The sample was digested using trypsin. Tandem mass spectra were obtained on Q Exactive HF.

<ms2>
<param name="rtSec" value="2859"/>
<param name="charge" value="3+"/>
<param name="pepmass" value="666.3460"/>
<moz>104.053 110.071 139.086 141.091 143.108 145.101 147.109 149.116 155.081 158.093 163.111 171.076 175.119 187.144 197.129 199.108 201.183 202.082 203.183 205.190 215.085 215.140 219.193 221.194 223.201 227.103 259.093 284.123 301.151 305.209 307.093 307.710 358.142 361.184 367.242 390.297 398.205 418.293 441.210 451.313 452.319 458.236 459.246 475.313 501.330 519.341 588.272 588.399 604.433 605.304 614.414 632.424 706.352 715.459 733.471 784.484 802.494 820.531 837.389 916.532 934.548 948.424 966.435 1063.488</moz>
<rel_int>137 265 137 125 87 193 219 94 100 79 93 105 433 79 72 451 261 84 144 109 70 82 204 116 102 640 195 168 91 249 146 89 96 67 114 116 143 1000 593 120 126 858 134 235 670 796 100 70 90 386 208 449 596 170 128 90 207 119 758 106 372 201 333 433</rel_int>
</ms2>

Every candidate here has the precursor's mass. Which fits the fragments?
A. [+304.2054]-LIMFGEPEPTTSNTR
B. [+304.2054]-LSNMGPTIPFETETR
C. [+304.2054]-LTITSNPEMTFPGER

Which one? C, [+304.2054]-LTITSNPEMTFPGER. b and y ions matched in the spectrum: 2 for A, 2 for B and 13 for C.

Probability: 0.99
Labelled peaks:
418.293	b1+
458.236	y4+
519.341	b2+
837.389	y7+
501.330	b2-H2O+
227.103	internal-PE
706.352	y6+
441.210	y4-NH3+
199.108	internal-PE-CO
632.424	b3+
175.119	y1+
1063.488	y9+
605.304	y5+
934.548	b6+
966.435	y8+
614.414	b3-H2O+
802.494	b5-H2O+
948.424	y8-H2O+
715.459	b4-H2O+
284.123	internal-PGE
104.053	M immonium
733.471	b4+
390.297	a1+
916.532	b6-H2O+
588.272	y5-NH3+
155.081	internal-PG
358.142	internal-PEM
604.433	a3+
202.082	internal-SN
215.140	internal-TI
158.093	y1-NH3+
187.144	internal-TI-CO
197.129	internal-TI-H2O
361.184	y3+